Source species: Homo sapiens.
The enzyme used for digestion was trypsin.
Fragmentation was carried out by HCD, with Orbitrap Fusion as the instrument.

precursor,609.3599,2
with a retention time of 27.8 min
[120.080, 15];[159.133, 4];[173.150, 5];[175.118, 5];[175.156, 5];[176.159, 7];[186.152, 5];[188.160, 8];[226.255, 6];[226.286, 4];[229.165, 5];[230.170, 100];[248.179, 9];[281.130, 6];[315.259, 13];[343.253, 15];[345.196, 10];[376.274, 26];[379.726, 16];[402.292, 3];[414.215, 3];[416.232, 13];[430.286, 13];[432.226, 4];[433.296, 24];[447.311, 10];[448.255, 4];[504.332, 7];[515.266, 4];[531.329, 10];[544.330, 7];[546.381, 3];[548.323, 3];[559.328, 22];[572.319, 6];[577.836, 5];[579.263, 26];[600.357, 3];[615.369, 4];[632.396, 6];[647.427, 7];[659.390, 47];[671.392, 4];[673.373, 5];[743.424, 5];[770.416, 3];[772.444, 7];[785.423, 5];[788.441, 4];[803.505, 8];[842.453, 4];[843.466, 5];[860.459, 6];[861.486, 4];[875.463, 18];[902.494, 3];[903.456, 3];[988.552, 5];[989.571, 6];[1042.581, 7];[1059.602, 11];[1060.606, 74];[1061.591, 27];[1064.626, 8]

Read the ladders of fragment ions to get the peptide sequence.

The precursor m/z of 609.3599 at charge 2+ translates to a neutral mass of 1216.705 Da.

The y ions, taken from the C-terminus, build up from water plus a proton (19.018):
y1 376.274: +357.256 = K(+229.16)
y2 433.296: +57.022 = G
y4 659.390: +226.094 = a gap that could be E + P
y5 788.441: +129.051 = E
y6 875.463: +87.022 = S
From: last y ion; to: whole peptide (MH+); difference: 342.25 = L/I with the terminal +229.16

b ions, from the N-terminus, starting at a proton (1.007):
b1 343.253: +342.246 = L/I with the terminal +229.16
b2 430.286: +87.033 = S
b3 559.328: +129.042 = E
b5 785.423: +226.095 = a gap that could be E + P
From the final b ion to the full peptide (MH+, water subtracted): 414.28 = a gap that could be G + K(+229.16)

These singly charged ions give only part of the sequence: [TMT6plex]-LSE[226.095]GK[TMT6plex]. L = Leu or Ile.

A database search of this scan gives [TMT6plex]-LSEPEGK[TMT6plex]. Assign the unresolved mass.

226.095 = PE (calculated 226.095)
Calculated mass 1216.707 Da; observed 1216.705 Da.

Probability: 0.98
Interpreted peaks: 376.274 (y1) | 433.296 (y2) | 659.390 (y4) | 788.441 (y5) | 875.463 (y6) | 343.253 (b1) | 430.286 (b2) | 559.328 (b3) | 785.423 (b5) | 544.330 (y3-H2O) | 770.416 (y5-H2O) | 315.259 (a1) | 402.292 (a2) | 531.329 (a3) | 600.357 (p-H2O(2+)) | 230.170 (cleaved tag)